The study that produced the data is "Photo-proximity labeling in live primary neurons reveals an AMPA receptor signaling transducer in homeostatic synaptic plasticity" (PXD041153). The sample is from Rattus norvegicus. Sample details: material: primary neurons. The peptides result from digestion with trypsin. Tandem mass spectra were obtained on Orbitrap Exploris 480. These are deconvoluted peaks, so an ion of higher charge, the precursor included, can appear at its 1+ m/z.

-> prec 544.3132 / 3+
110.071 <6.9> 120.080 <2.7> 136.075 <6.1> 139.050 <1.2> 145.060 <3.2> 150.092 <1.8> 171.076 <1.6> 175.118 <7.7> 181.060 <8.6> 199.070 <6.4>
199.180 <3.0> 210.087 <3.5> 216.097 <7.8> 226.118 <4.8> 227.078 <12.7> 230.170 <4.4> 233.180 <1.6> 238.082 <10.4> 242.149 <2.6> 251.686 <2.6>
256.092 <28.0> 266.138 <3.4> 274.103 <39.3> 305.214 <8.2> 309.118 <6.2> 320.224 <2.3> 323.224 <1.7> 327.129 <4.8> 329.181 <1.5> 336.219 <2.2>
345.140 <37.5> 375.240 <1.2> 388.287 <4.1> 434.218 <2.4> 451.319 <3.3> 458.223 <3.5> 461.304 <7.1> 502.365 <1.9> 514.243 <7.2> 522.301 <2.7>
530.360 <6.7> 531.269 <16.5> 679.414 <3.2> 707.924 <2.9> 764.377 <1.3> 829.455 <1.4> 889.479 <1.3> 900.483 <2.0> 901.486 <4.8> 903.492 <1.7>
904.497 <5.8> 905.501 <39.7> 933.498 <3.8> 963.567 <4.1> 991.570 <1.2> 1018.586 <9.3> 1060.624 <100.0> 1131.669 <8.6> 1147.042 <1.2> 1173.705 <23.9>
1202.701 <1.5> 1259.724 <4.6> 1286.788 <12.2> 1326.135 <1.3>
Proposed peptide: [Acetyl]-SSGALLPK[TMTpro]PQMR
Confidence in the match: 0.99
Elemental formula: C65[13C]7H124N18[15N]2O20S; Theoretical neutral mass: 1629.9197 Da; Precursor error: -1.2 ppm; Explained intensity: 65%; Bonds covered: 9 of 11; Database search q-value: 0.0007; Stretches of unproven order: S1-S2, Q10-M11
Assigned peaks:
1060.624	y6
274.103	b3
345.140	b4
256.092	b3-H2O
1173.705	y7
531.269	y4
1286.788	y8
305.214	cleaved tag
216.097	internal SGA
175.118	y1
514.243	y4-NH3
530.360	internal PK[TMTpro]
199.070	b2-H2O
327.129	b4-H2O
226.118	internal PQ
963.567	y5
458.223	b5
266.138	y4^2+
679.414	y9^2+
145.060	internal SG
707.924	y10^2+
522.301	y6-NH3^2+
242.149	internal GAL
434.218	y3
502.365	internal PK[TMTpro]-CO
329.181	internal SGAL